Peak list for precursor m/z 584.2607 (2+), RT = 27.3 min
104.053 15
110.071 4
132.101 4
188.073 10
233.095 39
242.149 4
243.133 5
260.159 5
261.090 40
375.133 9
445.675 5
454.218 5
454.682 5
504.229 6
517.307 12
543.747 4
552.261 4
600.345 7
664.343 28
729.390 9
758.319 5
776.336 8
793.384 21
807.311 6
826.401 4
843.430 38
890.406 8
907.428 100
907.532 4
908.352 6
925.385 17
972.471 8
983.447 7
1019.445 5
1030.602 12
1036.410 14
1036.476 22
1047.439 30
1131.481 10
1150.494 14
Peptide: MENEM[Oxidation]RTQL
Match confidence: 99%
PTMs: oxidation on M5; Elemental formula: C45H78N14O18S2; Bonds covered: 8 of 8; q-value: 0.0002; Protein match: MICOS complex subunit MIC60 (IMMT, Q16891); Organism: Homo sapiens
Interpreted peaks: [(907.428, "y7"), (261.090, "b2"), (233.095, "a2"), (843.430, "y7-64"), (664.343, "y5"), (1036.476, "y8"), (793.384, "y6"), (104.053, "M immonium"), (1036.410, "b8"), (517.307, "y4"), (729.390, "y6-64"), (375.133, "b3"), (972.471, "y8-64"), (890.406, "y7-17"), (600.345, "y5-64"), (908.352, "b7"), (807.311, "b6"), (260.159, "y2"), (1019.445, "y8-17"), (454.218, "y7^2"), (243.133, "y2-17"), (445.675, "b7-18^2"), (454.682, "b7^2"), (132.101, "y1"), (242.149, "y2-18"), (552.261, "precursor-64^2")]

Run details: Organism of origin: Homo sapiens. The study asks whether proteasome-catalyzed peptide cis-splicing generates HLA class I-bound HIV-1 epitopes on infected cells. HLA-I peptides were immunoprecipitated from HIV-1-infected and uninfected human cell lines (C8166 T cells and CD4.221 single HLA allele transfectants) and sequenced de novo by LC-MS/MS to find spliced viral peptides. Recorded for this sample: strain: C8166; material: T cell line cells; treatment: HIV-1 IIIB infection; extract: HLA class I-bound peptides (W6/32 immunoprecipitation). The spectra come from peptides that were not subjected to protease digestion. Instrument of acquisition: Orbitrap Fusion Lumos.